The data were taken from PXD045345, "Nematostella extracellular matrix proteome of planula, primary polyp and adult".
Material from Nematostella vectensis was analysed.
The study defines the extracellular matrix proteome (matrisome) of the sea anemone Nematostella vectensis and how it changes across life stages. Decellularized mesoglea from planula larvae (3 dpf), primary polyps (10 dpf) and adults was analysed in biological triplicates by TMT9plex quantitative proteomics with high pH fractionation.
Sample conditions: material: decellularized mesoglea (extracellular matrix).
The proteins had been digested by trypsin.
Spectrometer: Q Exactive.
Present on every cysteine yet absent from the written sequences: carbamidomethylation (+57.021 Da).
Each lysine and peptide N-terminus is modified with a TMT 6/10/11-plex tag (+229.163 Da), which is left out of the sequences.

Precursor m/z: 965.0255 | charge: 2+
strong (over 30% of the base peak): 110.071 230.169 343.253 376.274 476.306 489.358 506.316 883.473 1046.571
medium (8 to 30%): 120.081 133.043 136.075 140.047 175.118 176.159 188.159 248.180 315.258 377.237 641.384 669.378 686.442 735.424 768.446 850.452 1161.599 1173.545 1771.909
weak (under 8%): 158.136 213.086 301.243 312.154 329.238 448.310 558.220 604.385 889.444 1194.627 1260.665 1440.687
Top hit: LYYVDPVDMDLK
Match probability: 0.99
Formula: C84[13C]8H143N15[15N]2O25S
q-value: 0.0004
Neutral mass: 1928.036 Da
Assigned peaks: 230.169 tag ion, 1046.571 y7, 883.473 b5, 489.358 y2, 343.253 b1, 506.316 b2, 376.274 y1, 669.378 b3, 136.075 imm(Y), 735.424 y4, 315.258 a1, 768.446 b4, 1161.599 y8, 641.384 a3, 850.452 y5, 1194.627 b8, 1440.687 b10, 1260.665 y9, 604.385 y3, 558.220 int PVDMD, 213.086 int DP, 312.154 int VDP